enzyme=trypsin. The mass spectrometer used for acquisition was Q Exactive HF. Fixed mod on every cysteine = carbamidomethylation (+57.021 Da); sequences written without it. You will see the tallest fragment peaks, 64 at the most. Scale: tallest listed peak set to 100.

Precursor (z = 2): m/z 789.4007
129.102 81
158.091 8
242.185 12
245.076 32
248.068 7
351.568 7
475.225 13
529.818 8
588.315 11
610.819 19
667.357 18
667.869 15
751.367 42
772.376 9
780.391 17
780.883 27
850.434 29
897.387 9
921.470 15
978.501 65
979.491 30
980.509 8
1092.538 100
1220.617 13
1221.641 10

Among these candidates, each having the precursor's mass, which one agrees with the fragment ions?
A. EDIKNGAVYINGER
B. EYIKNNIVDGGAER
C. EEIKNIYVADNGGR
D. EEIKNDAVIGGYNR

A, which is EDIKNGAVYINGER. The b and y ions that match come to 11 for A, 0 for B, 0 for C and 0 for D.

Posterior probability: 99%
Annotation: 475.225 is y4, 588.315 is y5, 751.367 is y6, 850.434 is y7, 921.470 is y8, 978.501 is y9, 1092.538 is y10, 1220.617 is y11, 610.819 is y11^2+, 667.357 is y12^2+, 245.076 is b2, 158.091 is y1-17, 780.391 is precursor-18^2+, 780.883 is precursor-17^2+, 242.185 is internal IK